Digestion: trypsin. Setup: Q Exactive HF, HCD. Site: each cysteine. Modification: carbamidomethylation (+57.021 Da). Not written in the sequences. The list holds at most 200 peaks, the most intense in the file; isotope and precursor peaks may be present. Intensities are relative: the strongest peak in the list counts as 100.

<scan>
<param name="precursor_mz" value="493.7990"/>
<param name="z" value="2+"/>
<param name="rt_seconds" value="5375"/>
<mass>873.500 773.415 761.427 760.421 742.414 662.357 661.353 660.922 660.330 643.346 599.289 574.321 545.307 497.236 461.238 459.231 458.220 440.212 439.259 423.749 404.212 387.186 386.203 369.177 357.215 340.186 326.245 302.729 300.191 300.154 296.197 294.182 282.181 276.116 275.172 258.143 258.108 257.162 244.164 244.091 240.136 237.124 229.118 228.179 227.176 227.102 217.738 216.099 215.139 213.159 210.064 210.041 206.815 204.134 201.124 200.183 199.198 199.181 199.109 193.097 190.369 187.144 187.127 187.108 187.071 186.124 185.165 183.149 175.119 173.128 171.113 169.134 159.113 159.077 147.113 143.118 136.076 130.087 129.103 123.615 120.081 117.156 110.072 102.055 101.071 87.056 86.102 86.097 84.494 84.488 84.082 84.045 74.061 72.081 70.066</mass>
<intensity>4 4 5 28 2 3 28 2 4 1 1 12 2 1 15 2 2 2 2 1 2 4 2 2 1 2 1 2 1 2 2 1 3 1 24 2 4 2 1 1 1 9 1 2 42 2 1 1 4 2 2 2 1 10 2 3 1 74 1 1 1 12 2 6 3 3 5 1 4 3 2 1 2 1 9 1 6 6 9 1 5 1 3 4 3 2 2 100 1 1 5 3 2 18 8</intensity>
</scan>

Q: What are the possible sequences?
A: LLVSLGEAGK (99%)

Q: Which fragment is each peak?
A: 72.081 = imm. V | 84.045 = imm. E-H2O | 84.082 = imm. K-NH3 | 86.097 = imm. L/I | 102.055 = imm. E | 129.103 = y1-H2O | 130.087 = y1-NH3 | 143.118 = internal LG-CO | 147.113 = y1 | 159.077 = internal GE-CO | 171.113 = internal LG | 173.128 = internal SL-CO | 185.165 = internal LV-CO | 186.124 = y2-H2O | 187.071 = internal GE | 187.108 = y2-NH3 | 199.181 = a2 | 200.183 = a2 isotope | 201.124 = internal SL | 204.134 = y2 | 213.159 = internal LV | 227.176 = b2 | 228.179 = b2 isotope | 257.162 = y3-H2O | 258.108 = internal GEA | 258.143 = y3-NH3 | 275.172 = y3 | 282.181 = internal LVS-H2O | 300.154 = internal LGE | 300.191 = internal LVS | 326.245 = b3 | 357.215 = internal VSLG | 386.203 = y4-H2O | 387.186 = y4-NH3 | 404.212 = y4 | 461.238 = y5 | 574.321 = y6 | 643.346 = y7-H2O | 661.353 = y7 | 662.357 = y7 isotope | 742.414 = y8-H2O | 760.421 = y8 | 761.427 = y8 isotope | 873.500 = y9

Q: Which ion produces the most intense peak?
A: Peak at m/z 86.097, assigned imm. L/I: the immonium ion of leucine or isoleucine.

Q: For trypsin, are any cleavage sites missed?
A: None were missed.

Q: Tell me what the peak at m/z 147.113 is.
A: m/z 147.113 is y1: the last residue (K), charge 1+.